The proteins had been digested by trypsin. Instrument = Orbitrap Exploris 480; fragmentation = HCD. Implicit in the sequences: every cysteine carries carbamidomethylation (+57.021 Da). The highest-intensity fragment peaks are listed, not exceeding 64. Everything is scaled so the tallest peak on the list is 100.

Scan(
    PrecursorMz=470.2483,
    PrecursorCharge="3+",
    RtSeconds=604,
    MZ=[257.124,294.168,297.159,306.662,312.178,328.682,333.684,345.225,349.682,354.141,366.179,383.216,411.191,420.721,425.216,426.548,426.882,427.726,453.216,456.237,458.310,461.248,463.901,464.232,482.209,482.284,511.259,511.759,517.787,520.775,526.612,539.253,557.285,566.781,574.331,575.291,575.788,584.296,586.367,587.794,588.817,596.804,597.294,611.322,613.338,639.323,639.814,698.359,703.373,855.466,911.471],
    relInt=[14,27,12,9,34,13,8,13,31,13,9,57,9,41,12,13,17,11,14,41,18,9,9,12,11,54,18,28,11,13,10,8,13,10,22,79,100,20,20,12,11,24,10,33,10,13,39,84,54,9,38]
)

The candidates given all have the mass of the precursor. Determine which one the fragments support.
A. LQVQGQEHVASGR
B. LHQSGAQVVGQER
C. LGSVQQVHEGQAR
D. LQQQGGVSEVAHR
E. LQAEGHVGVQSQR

Choose D, LQQQGGVSEVAHR.

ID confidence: very high
Ion assignments: 312.178 y2+, 383.216 y3+, 482.284 y4+, 611.322 y5+, 698.359 y6+, 349.682 y6++, 427.726 y8++, 911.471 y9+, 456.237 y9++, 584.296 y11++, 294.168 y2-H2O+, 297.159 y5-H2O++, 511.259 y10-H2O++, 511.759 y10-NH3++, 575.291 y11-H2O++, 575.788 y11-NH3++, 639.323 y12-H2O++, 639.814 y12-NH3++, 257.124 int. QQ